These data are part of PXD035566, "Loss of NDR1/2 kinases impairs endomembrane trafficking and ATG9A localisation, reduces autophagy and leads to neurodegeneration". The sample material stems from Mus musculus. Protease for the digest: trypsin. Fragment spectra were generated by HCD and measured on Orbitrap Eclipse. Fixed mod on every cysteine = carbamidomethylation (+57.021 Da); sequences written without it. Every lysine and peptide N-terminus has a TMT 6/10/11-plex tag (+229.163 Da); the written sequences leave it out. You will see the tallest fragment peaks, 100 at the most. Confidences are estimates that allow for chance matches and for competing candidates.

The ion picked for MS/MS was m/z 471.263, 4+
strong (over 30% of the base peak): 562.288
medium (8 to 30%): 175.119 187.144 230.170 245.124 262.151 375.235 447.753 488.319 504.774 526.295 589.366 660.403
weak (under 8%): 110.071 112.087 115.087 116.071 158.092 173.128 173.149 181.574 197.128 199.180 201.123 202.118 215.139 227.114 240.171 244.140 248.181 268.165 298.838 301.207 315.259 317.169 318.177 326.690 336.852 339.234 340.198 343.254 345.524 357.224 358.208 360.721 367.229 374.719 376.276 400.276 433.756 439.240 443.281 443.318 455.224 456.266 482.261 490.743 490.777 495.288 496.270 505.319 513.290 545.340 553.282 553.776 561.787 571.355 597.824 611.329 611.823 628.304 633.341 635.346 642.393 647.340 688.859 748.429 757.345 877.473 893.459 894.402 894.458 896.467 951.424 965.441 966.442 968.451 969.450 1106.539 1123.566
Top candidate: HERIENDVATILSR 0.99
PTMs: only the fixed ones
Formula: C77[13C]4H137N24[15N]O26
Calculated monoisotopic mass: 1881.0271 Da
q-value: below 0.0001
From protein: Actin-binding protein WASF1 (Wasf1, Q8R5H6)
Protein positions: 524-537
Protein's organism: Mus musculus
Observed mass: 1881.023 Da
Ions assigned:
175.119 → y1
262.151 → y2
375.235 → y3
488.319 → y4
589.366 → y5
660.403 → y6
367.229 → b1
496.270 → b2
326.690 → b3++
447.753 → b5++
298.838 → b5+++
504.774 → b6++
336.852 → b6+++
1123.566 → b7
562.288 → b7++
611.823 → b8++
647.340 → b9++
158.092 → y1-NH3
244.140 → y2-H2O
245.124 → y2-NH3
357.224 → y3-H2O
358.208 → y3-NH3
571.355 → y5-H2O
642.393 → y6-H2O
635.346 → b3-NH3
318.177 → b3-NH3++
748.429 → b4-NH3
374.719 → b4-NH3++
877.473 → b5-NH3
439.240 → b5-NH3++
1106.539 → b7-NH3
553.282 → b7-H2O++
553.776 → b7-NH3++
688.859 → b10-H2O++
339.234 → a1
173.128 → int. LS-CO
187.144 → int. TI-CO
197.128 → int. TI-H2O
201.123 → int. LS
215.139 → int. TI
110.071 → imm(H)
112.087 → imm(R-NH3)
230.170 → cleaved tag